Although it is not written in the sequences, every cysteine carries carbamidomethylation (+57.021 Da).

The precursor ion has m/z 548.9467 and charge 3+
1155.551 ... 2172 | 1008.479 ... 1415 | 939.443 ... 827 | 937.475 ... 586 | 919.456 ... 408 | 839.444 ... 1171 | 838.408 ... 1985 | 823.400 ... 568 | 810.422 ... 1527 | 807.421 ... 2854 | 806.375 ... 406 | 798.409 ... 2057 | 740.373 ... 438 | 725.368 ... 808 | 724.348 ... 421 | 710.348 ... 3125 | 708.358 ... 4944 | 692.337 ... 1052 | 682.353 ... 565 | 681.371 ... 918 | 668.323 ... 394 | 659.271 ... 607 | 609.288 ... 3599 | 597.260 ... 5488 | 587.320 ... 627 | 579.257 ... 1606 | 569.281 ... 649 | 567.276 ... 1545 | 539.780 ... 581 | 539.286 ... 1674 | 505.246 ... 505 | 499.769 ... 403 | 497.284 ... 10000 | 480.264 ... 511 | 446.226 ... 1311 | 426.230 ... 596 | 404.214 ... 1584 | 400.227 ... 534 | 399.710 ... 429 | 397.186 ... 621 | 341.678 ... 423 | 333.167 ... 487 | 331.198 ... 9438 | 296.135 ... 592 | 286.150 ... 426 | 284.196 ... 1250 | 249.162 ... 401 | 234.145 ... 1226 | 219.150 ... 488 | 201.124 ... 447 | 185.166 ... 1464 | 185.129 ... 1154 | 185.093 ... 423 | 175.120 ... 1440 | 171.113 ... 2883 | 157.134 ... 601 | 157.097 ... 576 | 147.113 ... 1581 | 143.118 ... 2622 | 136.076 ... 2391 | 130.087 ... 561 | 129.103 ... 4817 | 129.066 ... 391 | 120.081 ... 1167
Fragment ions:
mz,ion
129.103,y(1)-18
130.087,y(1)-17
136.076,Imm-Y
147.113,y(1)
157.097,y(3)-18(2+)
157.134,int(AL-28)
185.093,int(PS)
185.129,int(AL)
234.145,y(2)
296.135,b(3)
331.198,y(3)
397.186,b(4)
404.214,y(7)(2+)
446.226,y(4)
579.257,b(6)-18
597.260,b(6)
609.288,y(5)
682.353,a(7)
692.337,b(7)-18
708.358,y(6)
710.348,b(7)
807.421,y(7)
838.408,b(8)
919.456,b(9)-18
937.475,b(9)
Shortlist:
  TGHTEALQVVYDPSK [99%]
Molecular formula: C72H113N19O25
Calculated monoisotopic mass: 1643.8155 Da
Precursor error: +1.7 ppm
Intensity explained: 54%
Cleavages seen: 11 of 14
Order not shown by the fragments: T1-H3, E5-A6

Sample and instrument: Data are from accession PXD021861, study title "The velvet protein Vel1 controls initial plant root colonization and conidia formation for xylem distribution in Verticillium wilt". Sampled organism(s): Verticillium dahliae JR2. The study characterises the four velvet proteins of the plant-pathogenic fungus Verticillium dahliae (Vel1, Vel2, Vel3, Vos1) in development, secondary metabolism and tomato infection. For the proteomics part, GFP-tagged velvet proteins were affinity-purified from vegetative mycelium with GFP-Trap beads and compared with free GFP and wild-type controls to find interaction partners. Sample conditions: strain: JR2; material: mycelium; medium: potato dextrose medium; time: 72 h growth; extract: GFP-Trap affinity pull-down. Digestion protease: trypsin. The instrument used was Q Exactive HF. Peaks come from MaxQuant's processed lists, in which most multiply charged fragments are given as 1+.